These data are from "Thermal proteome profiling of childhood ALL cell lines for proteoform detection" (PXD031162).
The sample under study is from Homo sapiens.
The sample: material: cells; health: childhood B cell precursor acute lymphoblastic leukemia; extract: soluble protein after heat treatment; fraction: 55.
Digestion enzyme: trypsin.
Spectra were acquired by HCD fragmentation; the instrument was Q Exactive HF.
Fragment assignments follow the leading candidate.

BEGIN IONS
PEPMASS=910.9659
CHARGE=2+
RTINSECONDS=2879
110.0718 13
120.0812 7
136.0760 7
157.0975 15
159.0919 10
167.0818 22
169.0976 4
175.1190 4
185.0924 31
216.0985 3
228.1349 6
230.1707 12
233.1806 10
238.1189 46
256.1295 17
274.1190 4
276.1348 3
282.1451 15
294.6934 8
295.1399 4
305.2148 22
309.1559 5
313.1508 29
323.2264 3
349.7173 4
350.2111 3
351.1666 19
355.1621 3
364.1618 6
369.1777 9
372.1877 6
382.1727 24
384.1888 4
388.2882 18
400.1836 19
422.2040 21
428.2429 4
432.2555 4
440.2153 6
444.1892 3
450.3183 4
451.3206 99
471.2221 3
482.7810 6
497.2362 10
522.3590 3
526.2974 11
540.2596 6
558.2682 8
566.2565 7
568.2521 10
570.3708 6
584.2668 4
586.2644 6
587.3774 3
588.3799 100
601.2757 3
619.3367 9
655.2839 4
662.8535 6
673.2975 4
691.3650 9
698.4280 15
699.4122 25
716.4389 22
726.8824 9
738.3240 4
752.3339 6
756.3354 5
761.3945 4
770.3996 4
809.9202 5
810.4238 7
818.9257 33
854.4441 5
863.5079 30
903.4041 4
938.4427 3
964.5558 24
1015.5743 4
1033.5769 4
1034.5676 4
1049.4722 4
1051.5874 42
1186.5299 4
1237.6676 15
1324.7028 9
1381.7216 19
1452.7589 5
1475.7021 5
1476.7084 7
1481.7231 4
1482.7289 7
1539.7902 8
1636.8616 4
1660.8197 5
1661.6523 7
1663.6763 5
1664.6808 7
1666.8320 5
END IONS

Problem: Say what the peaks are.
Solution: 110.0718 imm. H | 120.0812 imm. F | 157.0975 a2 | 159.0919 imm. W | 167.0818 b2-H2O | 169.0976 internal AP | 185.0924 b2 | 216.0985 internal SAG | 238.1189 internal APS-H2O | 256.1295 internal APS | 274.1190 internal SW | 276.1348 internal FQ | 282.1451 b3 | 305.2148 tag ion | 313.1508 internal PSAG | 351.1666 b4-H2O | 369.1777 b4 | 400.1836 internal PSAGS | 422.2040 b5-H2O | 440.2153 b5 | 451.3206 y1 | 497.2362 b6 | 566.2565 b7-H2O | 570.3708 y2-H2O | 584.2668 b7 | 586.2644 internal PSAGSW | 588.3799 y2 | 619.3367 y7++ | 662.8535 y8++ | 691.3650 y9++ | 698.4280 y3-H2O | 699.4122 y3-NH3 | 716.4389 y3 | 726.8824 y10++ | 752.3339 b8-H2O | 761.3945 y11-H2O++ | 770.3996 y11++ | 809.9202 y12-H2O++ | 810.4238 y12-H2O++ iso1 | 818.9257 y12++ | 854.4441 y13++ | 863.5079 y4 | 964.5558 y5 | 1033.5769 y6-H2O | 1034.5676 y6-NH3 | 1051.5874 y6 | 1237.6676 y7 | 1324.7028 y8 | 1381.7216 y9 | 1452.7589 y10 | 1539.7902 y11

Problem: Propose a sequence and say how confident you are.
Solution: (ac)-AAPSAGSWSTFQHK(tmtpro)
Match confidence: very strong